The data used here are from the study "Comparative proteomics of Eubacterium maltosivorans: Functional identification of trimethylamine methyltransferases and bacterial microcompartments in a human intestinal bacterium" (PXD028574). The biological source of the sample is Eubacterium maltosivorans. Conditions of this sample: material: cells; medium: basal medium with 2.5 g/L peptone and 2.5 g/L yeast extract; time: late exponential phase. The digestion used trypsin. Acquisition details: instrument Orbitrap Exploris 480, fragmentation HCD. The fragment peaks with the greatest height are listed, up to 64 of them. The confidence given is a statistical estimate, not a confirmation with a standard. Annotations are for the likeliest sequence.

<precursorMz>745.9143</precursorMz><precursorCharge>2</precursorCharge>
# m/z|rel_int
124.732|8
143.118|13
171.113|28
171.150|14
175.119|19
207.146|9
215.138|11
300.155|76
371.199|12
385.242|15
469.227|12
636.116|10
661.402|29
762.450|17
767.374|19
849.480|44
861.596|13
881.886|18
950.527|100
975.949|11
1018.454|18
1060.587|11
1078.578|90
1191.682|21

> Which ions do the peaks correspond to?
143.118 a2, 171.113 b2, 175.119 y1, 300.155 b3, 661.402 y5, 762.450 y6, 849.480 y7, 950.527 y8, 1078.578 y9, 1191.682 y10

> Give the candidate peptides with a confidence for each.
VAEIQTSTPLYLR [99%]

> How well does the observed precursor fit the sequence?
The calculated m/z comes out at 745.9143, for an error of 0.0 ppm.

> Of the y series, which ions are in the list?
y1, y5, y6, y7, y8, y9 and y10.

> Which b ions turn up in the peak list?
b2 and b3.

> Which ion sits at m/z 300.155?
mz=300.155; ion=b3; description=the first 3 residues (VAE), charge 1+